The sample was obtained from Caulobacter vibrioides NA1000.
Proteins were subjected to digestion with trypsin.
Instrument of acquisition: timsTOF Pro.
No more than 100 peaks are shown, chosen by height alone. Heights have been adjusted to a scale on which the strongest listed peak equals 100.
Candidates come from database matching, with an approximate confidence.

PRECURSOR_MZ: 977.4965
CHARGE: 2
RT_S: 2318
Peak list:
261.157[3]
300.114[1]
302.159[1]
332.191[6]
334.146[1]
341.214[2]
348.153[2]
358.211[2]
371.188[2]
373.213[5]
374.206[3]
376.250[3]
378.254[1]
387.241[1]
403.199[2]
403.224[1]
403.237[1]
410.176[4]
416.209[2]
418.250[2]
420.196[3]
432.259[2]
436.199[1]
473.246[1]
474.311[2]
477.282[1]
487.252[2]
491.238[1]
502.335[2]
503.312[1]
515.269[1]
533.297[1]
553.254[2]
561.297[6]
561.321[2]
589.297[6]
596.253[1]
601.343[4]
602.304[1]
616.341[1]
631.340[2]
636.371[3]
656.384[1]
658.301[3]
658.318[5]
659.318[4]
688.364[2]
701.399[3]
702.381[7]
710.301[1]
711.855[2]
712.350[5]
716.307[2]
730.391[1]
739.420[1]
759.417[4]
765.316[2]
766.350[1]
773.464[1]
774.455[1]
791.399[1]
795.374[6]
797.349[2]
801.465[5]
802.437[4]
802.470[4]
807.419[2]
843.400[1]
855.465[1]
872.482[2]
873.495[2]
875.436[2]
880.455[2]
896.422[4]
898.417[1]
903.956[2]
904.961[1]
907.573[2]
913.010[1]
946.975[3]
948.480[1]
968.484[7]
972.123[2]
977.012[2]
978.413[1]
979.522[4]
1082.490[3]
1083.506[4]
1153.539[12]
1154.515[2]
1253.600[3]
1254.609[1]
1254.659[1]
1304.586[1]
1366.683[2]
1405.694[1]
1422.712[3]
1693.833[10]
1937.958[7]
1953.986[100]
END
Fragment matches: 373.213 [y3 +PEK] | 487.252 [y4 +N] | 658.318 [y6 +GN] | 795.374 [y7 +H] | 896.422 [y8 +T] | 1082.490 [y9 +W] | 1153.539 [y10 +A] | 1422.712 [y13 +GLV] | 711.855 [y13^2] | 1693.833 [y16 +AAQ(+0.98)] | 903.956 [y17^2 +L] | 261.157 [b2 +FL] | 332.191 [b3 +A] | 403.237 [b4 +A] | 589.297 [b6 +Q(+0.98)G] | 702.381 [b7 +L] | 801.465 [b8 +V] | 872.482 [b9 +A] | 791.399 [b15^2] | 1405.694 [y13-NH3] | 855.465 [b9-NH3] | 968.484 [parent-H2O^2] | 1953.986 [parent] | 410.176 [int. THGN] | 659.318 [y6 13C] | 802.470 [b8 13C]
Peptide call: FLAAQ(+0.98)GLVAWTHGNNPEK (98%)
Modified residues: deamidation on Q5; Elemental formula: C89H132N24O26; Precursor mass error: +2.0 ppm; Share of listed intensity explained: 58%; Backbone bonds with an ion: 14 of 17; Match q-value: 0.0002; From protein: Small ribosomal subunit protein bS16 (rpsP, B8GVS9); Order not shown by the fragments: G13-N14, P16-K18